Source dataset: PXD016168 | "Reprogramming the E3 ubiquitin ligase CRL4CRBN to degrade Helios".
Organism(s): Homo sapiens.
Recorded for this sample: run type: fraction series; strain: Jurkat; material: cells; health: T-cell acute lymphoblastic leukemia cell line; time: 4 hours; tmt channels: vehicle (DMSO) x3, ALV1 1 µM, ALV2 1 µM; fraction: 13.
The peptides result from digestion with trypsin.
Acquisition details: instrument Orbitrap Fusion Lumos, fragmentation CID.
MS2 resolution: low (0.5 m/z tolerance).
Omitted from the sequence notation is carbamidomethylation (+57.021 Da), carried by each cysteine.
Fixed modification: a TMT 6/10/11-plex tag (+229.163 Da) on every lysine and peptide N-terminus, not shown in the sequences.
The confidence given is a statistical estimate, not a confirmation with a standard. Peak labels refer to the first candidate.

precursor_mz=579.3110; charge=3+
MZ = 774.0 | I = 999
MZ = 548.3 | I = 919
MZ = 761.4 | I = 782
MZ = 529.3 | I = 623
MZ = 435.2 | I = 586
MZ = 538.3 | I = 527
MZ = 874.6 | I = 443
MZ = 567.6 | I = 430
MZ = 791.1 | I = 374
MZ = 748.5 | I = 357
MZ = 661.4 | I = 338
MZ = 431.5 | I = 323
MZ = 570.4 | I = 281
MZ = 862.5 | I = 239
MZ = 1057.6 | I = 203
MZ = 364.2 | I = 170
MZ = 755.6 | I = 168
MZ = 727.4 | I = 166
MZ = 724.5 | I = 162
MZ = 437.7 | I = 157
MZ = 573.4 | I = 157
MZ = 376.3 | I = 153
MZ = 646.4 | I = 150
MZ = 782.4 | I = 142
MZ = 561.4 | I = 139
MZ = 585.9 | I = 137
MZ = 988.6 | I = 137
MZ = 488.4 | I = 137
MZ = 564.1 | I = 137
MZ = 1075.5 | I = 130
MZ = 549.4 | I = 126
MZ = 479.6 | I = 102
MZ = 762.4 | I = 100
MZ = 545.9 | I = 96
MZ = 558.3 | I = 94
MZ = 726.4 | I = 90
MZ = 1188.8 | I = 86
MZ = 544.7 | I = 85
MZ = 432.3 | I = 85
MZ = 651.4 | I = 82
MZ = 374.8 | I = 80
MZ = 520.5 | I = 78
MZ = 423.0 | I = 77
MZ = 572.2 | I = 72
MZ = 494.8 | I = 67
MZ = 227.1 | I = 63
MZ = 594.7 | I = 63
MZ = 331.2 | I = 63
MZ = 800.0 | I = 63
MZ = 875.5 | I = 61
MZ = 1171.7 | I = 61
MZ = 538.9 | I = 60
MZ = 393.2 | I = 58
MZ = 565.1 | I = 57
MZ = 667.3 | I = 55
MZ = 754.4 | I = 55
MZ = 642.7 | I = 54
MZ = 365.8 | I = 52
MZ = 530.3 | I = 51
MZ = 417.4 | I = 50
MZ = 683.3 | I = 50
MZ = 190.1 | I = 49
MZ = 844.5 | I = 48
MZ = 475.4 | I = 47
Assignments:
mz,ion
227.1,y2
331.2,y6(2+)
364.2,y3
365.8,y7-H2O(2+)
374.8,y7(2+)
431.5,y8(2+)
435.2,y4
488.4,y9(2+)
494.8,b7(2+)
529.3,b8-H2O(2+)
538.3,b8(2+)
545.9,y10(2+)
548.3,y5
549.4,y5 iso1
573.4,prec-H2O(3+)
585.9,b9-H2O(2+)
646.4,b4
651.4,b10(2+)
661.4,y6
748.5,y7
755.6,b12(2+)
761.4,b5
762.4,b5 iso1
782.4,b13-NH3(2+) or b13-H2O(2+)
791.1,b13(2+)
844.5,y8-H2O
862.5,y8
874.6,b6
875.5,b6 iso1
988.6,b7
1057.6,b8-H2O
1075.5,b8
1171.7,b9-NH3
1188.8,b9
ID: LSTDDLNSLIAHAH
Assignment confidence: 0.99
Mods: only the fixed ones
Monoisotopic mass: 1734.9104 Da
Precursor error: +0.5 ppm
Matched intensity: 67%
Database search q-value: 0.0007
Observed mass: 1734.911 Da